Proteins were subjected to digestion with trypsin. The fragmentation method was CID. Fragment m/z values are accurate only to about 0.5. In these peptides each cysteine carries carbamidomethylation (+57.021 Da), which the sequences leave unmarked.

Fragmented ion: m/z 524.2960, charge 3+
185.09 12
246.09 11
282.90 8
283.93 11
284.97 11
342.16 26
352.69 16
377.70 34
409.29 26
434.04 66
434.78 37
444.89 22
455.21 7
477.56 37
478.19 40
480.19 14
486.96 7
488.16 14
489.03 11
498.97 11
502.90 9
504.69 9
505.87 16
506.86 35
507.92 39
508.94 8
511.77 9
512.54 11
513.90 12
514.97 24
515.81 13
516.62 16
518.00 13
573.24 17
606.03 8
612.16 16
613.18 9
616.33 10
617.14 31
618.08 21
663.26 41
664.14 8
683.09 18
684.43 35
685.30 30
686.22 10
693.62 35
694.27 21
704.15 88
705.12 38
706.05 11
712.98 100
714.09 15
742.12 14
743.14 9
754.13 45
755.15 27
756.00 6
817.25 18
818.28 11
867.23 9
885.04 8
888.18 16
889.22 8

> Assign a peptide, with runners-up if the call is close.
ALDAQIAALSEEIVK
Confidence: 99%

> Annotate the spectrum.
185.09 -> b2; 246.09 -> y2; 342.16 -> b7^2; 352.69 -> y6^2; 377.70 -> b8^2; 409.29 -> y7^2; 434.04 -> b9^2; 444.89 -> y8^2; 478.19 -> b10^2; 480.19 -> y9^2; 488.16 -> y4; 498.97 -> b5; 612.16 -> b6; 613.18 -> b6 M+1; 617.14 -> y5; 663.26 -> b13^2; 683.09 -> b7; 693.62 -> y13^2; 704.15 -> y6; 705.12 -> y6 M+1; 712.98 -> b14^2; 754.13 -> b8; 755.15 -> b8 M+1; 817.25 -> y7; 818.28 -> y7 M+1; 867.23 -> b9

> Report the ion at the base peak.
That's b14^2 at m/z 712.98, in other words the first 14 residues (ALDAQIAALSEEIV), charge 2+.

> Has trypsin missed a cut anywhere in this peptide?
Zero missed sites.

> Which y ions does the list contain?
y2, y4, y5, y6, y7, y8, y9 and y13.